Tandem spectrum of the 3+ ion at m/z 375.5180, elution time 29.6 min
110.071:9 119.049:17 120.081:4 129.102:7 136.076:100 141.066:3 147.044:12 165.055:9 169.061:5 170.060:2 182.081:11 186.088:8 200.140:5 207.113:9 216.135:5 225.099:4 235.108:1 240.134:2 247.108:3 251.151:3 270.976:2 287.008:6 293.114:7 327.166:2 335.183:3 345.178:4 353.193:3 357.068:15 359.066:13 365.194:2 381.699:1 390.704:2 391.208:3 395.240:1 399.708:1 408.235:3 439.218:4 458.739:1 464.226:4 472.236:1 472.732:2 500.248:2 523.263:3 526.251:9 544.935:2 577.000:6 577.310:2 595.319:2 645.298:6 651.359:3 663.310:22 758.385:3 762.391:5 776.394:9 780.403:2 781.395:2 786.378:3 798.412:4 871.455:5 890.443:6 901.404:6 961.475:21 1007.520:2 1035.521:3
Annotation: 182.081 = y1 +Y, 439.218 = y3 +KE, 526.251 = y4 +S, 663.310 = y5 +H, 776.394 = y6 +L, 890.443 = y7 +N, 961.475 = y8 +A, 235.108 = b2 +YA, 472.236 = b8^2, 293.114 = y2-H2O, 645.298 = y5-H2O, 758.385 = y6-H2O, 472.732 = y8-NH3^2, 207.113 = a2, 186.088 = AN internal, 216.135 = SK internal, 225.099 = HS internal, 251.151 = LH internal, 327.166 = SKE-H2O internal, 335.183 = HSK-H2O internal, 345.178 = SKE internal, 353.193 = HSK internal, 365.194 = NLH internal, 110.071 = H immonium, 136.076 = Y immonium
Potential peptides:
  YANLHSKEY, 99%
Monoisotopic mass: 1123.5298 Da; Bonds covered: 7 of 8; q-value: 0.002; From protein: Geranylgeranyl pyrophosphate synthase (GGPS1, O95749); Residues: 190-198; Protein's organism: Homo sapiens; Stretches of unproven order: K7-E8

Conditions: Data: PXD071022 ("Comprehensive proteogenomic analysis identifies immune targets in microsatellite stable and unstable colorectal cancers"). Sample source (organism): Homo sapiens. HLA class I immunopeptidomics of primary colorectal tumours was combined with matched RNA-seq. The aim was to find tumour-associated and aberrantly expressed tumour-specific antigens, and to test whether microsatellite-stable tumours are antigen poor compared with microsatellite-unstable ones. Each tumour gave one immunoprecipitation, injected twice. Sample details: material: primary tumor tissue (colon); clinical group: colorectal adenocarcinoma; extract: HLA class I peptides (W6/32 immunoprecipitation). Was there a digestion step? No, the peptides were measured without protease treatment. For these measurements the instrument was Orbitrap Ascend.